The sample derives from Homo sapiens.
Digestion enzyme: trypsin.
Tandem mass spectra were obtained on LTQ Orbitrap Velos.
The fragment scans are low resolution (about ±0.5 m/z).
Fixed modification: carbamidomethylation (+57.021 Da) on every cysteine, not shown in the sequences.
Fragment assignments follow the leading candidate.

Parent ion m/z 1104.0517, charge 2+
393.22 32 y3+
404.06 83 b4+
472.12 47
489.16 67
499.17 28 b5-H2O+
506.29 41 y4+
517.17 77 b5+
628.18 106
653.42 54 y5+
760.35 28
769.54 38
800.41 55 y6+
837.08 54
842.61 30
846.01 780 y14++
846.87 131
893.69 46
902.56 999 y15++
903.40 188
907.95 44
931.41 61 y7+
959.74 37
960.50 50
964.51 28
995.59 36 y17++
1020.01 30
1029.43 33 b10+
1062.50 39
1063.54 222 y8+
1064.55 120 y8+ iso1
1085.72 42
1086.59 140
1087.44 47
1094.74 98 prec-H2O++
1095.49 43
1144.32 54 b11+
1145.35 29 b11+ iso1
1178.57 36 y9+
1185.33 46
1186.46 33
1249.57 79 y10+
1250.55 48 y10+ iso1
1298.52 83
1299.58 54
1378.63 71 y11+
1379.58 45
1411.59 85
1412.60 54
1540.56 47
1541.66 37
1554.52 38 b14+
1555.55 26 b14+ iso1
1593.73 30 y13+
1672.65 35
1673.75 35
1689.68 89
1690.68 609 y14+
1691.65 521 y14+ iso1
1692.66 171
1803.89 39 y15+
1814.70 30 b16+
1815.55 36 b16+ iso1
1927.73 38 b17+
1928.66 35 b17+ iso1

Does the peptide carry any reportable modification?
Yes, this peptide has a SILAC label on K12 and a SILAC label on K19.

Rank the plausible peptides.
CGADIPSQEADK(+4.03)MFFLIEK(+4.03)
Certainty: 99%

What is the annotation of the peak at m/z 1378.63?
You are looking at y11+ at m/z 1378.63, which corresponds to the last 11 residues (EADKMFFLIEK), charge 1+.

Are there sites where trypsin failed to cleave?
None present.